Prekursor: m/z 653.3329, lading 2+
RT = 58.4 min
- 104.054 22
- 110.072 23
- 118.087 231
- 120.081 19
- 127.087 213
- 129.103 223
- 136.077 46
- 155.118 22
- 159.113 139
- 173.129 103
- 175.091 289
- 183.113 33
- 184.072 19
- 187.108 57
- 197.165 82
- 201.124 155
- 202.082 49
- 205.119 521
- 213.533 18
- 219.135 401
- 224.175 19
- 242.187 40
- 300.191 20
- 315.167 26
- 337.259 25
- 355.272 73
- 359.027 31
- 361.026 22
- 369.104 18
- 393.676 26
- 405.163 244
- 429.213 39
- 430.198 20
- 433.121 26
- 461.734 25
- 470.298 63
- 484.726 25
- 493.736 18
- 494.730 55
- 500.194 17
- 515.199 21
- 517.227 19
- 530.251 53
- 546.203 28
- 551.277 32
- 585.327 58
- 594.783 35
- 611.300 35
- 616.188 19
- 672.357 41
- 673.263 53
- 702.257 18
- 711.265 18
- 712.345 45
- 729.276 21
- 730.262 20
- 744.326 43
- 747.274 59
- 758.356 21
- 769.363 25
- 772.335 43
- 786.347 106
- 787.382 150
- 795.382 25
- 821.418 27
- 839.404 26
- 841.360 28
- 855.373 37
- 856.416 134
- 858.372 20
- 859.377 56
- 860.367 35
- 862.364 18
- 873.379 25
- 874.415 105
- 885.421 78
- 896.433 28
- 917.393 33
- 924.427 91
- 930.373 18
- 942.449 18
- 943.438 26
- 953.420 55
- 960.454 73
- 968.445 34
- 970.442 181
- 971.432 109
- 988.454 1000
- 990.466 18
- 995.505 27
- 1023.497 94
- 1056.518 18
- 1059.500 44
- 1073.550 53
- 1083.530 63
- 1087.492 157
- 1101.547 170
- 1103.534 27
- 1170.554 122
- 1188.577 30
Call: KIIDDSDSNLSV 60%; else KILDDSDSNLSV 40%
These differ only by I and L, which have the same mass.
Neutral mass: 1304.651 Da
Explained peaks (best match): y1 = 118.09, internal LS-CO = 173.13, internal LS-H2O = 183.11, internal SN-H2O = 184.07, y2-H2O = 187.11, internal LS = 201.12, internal SN = 202.08, y2 = 205.12, b2-H2O = 224.18, b2 = 242.19, y3-H2O = 300.19, internal SNL = 315.17, b3-H2O = 337.26, b3 = 355.27, internal DDSD = 433.12, b4 = 470.30, b9^2+ = 494.73, b10^2+ = 551.28, b5 = 585.33, b11^2+ = 594.78, b6 = 672.36, b7 = 787.38, b8-H2O = 856.42, b8 = 874.42, b9-H2O = 970.44, b9-NH3 = 971.43, b9 = 988.45, a10 = 1073.55, b10-H2O = 1083.53, b10 = 1101.55, b11-H2O = 1170.55, b11 = 1188.58

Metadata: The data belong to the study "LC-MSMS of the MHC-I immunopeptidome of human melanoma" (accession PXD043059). In terms of species, the sample is from Homo sapiens. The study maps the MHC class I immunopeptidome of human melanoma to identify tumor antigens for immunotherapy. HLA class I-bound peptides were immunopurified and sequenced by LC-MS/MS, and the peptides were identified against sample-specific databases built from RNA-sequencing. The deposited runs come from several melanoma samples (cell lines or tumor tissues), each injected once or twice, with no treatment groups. Experimental condition: extract: MHC class I immunoprecipitated peptides. The workflow contained no protease digestion step. The instrument in this experiment was orbitrap.